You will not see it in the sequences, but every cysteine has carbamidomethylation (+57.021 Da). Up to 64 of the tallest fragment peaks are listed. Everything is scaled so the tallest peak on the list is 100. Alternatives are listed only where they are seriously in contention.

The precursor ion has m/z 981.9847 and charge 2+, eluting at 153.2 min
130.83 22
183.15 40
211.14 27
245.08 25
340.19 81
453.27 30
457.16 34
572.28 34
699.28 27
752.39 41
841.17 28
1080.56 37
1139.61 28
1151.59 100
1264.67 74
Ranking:
1) DEDPLELANTLYNNTIK - 90%
Formula: C85H135N21O32 | Calculated monoisotopic mass: 1961.9582 Da | Precursor error: -1.7 ppm | Share of listed intensity explained: 82% | Backbone bonds with an ion: 6 of 16 | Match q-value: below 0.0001 | Protein match: Deoxyribonuclease TATDN1 (TATDN1, Q6P1N9) | Position in protein: 275-291 | Observed mass: 1961.955 Da
Peaks accounted for: 1151.59 = y10, 340.19 = internal PLE, 1264.67 = y11, 752.39 = y6, 183.15 = internal PL-CO, 1080.56 = y9, 457.16 = b4, 453.27 = internal PLEL, 699.28 = b6, 211.14 = internal PL, 245.08 = b2

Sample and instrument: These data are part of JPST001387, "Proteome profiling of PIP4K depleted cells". Origin (species): Homo sapiens. Sample conditions: strain: U2OS; material: cells. Proteins were cut into peptides with trypsin. Spectrometer: Q Exactive.